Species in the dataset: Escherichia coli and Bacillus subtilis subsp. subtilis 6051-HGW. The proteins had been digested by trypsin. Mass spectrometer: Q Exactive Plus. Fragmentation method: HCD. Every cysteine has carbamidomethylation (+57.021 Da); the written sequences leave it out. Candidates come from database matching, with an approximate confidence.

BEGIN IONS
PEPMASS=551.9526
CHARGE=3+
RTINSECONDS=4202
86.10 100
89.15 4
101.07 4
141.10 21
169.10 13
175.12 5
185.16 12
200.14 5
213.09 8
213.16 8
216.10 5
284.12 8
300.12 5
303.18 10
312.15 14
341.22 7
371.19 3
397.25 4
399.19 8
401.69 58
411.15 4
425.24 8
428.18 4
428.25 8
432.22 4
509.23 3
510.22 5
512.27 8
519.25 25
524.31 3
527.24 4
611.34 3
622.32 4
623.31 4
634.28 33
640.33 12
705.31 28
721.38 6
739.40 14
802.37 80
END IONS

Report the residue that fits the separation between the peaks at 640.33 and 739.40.
Observed difference: 99.07. Matching residue: valine (V). Residue mass: 99.07.

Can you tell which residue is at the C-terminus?
It is arginine (R).

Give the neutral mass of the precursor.
Take the m/z, subtract 1.00728, multiply what remains by 3, and you get 1652.836 Da.

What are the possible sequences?
IVQSPDVIPADSEAGR (confident, 99%)

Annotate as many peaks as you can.
immonium L/I: 86.10
immonium Q: 101.07
internal PA-CO: 141.10
internal PA: 169.10
y1: 175.12
a2: 185.16
internal PD: 213.09
b2: 213.16
internal QS: 216.10
internal PAD: 284.12
internal SPD: 300.12
y3: 303.18
internal PDV: 312.15
b3: 341.22
internal SPDV: 399.19
y8^2+: 401.69
internal PDVI: 425.24
internal QSPD: 428.18
b4: 428.25
y4: 432.22
y5: 519.25
b6-H2O: 622.32
b6-NH3: 623.31
y6: 634.28
b6: 640.33
y7: 705.31
b7-H2O: 721.38
b7: 739.40
y8: 802.37

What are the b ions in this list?
b2, b3, b4, b6 and b7.

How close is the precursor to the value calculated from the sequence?
The theoretical value, m/z 551.9529, yields a relative error of -0.6 ppm.

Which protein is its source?
Protein YdgH (ydgH, P76177, Escherichia coli), residues 181 to 196.